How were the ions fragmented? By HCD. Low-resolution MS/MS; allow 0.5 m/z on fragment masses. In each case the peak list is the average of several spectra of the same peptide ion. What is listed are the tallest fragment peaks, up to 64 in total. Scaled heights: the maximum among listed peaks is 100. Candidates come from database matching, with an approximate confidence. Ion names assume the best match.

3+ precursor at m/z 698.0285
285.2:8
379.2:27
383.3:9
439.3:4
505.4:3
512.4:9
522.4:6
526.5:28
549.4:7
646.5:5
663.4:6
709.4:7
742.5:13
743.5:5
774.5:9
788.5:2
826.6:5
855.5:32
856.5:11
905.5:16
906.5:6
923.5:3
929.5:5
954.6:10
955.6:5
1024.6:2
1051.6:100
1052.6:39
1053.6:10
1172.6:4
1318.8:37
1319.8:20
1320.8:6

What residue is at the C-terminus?
Lysine, symbol K.

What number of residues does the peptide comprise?
19 residues in total.

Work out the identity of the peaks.
383.3 -> y3 | 512.4 -> y4 | 742.5 -> y6 | 855.5 -> y7 | 954.6 -> y8 | 1051.6 -> y9 | 526.5 -> y9(2+) | 1318.8 -> y12 | 379.2 -> b3 | 549.4 -> b5 | 646.5 -> b6 | 774.5 -> b7 | 1024.6 -> b10-NH3 | 743.5 -> y6 M+1 | 856.5 -> y7 M+1 | 955.6 -> y8 M+1 | 1052.6 -> y9 M+1 | 1319.8 -> y12 M+1

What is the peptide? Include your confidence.
1. SQYLGPQPGIPVLDDEHVK [99%]